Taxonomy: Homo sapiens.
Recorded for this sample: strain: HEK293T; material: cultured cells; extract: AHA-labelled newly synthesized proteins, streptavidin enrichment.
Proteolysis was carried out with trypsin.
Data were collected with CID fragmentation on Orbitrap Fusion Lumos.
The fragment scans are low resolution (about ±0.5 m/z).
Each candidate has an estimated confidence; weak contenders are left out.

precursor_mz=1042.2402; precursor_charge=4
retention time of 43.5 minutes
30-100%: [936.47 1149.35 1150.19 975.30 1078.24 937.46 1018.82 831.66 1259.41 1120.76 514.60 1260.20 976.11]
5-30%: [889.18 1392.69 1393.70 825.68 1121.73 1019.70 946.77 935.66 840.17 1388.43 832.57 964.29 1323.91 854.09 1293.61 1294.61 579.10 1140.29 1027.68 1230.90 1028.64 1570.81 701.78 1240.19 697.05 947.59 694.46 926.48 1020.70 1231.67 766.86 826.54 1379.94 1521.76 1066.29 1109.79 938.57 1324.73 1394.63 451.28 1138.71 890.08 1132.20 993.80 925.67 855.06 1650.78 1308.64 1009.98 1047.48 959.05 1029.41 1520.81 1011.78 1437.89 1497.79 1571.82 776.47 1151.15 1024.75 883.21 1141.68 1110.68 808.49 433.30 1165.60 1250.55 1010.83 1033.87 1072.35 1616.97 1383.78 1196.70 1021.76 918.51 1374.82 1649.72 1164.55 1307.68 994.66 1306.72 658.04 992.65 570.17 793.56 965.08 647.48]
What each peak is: 433.30: b(1); 451.28: y(1); 514.60: y(7)++; 647.48: b(10)++; 658.04: y(10)++; 694.46: y(4); 776.47: y(5)-NH3; 793.56: y(5); 808.49: b(6); 831.66: y(13)++; 889.18: y(14)++; 918.51: b(7)-H2O; 925.67: y(24)+++; 936.47: b(7); 937.46: b(7) isotope; 975.30: y(16)++; 1018.82: y(17)++; 1027.68: y(7); 1066.29: b(18)++; 1109.79: b(19)++; 1120.76: y(19)++; 1149.35: y(20)++ or y(30)+++; 1164.55: b(9); 1230.90: y(21)++; 1259.41: y(22)++; 1293.61: b(10); 1294.61: b(10) isotope; 1323.91: y(23)++; 1392.69: b(11); 1393.70: b(11) isotope; 1520.81: b(12); 1649.72: b(13)
Best hit: [TMTpro]-QGSGSSQPMEVQEGYGFGSGDDPYSSAEPHVSGVK[TMTpro]
P(correct): 99%
Molecular formula: C166[13C]14H271N43[15N]4O64S | Precursor error: -3.6 ppm | Explained intensity: 45% | Backbone bonds with an ion: 19 of 34 | Organism: Homo sapiens | Measured neutral mass: 4164.932 Da | Order not fixed by the main ion series: G2-S6, P8-M9, Y15-G16, F17-G18, G20-D21, P23-S25, S26-E28, P29-H30, S32-V34